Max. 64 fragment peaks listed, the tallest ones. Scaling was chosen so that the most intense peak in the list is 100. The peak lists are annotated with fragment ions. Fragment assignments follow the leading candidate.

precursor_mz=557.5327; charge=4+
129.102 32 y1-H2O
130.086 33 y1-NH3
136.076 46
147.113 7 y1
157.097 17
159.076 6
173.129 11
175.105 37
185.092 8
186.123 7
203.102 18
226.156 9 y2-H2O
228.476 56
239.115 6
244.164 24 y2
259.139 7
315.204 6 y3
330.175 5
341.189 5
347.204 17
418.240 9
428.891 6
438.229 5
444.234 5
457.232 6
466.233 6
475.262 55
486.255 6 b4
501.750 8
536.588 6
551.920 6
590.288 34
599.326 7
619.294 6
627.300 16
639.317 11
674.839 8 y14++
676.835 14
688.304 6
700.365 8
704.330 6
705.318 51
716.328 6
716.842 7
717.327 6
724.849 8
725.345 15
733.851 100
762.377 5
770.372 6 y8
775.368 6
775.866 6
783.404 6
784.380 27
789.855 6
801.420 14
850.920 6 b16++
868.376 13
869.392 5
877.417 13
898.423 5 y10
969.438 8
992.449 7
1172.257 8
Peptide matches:
1. KELDKHQLEAHGAGGEPDAPK 90%
PTMs: none
Chemical formula: C95H151N29O33
Precursor error: -0.5 ppm
Backbone bonds with an ion: 8 of 20
Organism: Homo sapiens
Order taken from the database: K1-D4, K5-Q7, L8-H11, G12-A13, G14-E16, P17-D18
Likely interfering peptide: TTNVRQTYDDGAATR/3 at m/z 556.94, with b2 203.102 | y3 347.204 | y4 418.240 | y5 475.262 | y6 590.288 | y7 705.318 | b7 801.420 | y8 868.376

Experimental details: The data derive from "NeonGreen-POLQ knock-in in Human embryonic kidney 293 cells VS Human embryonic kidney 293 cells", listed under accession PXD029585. Species: Homo sapiens. The sample: strain: HEK-293T; material: nuclear extract; extract: mNeonGreen-Trap immunoprecipitation. The protease used was trypsin. For these measurements the instrument was Orbitrap Exploris 480 and fragmentation was done by HCD.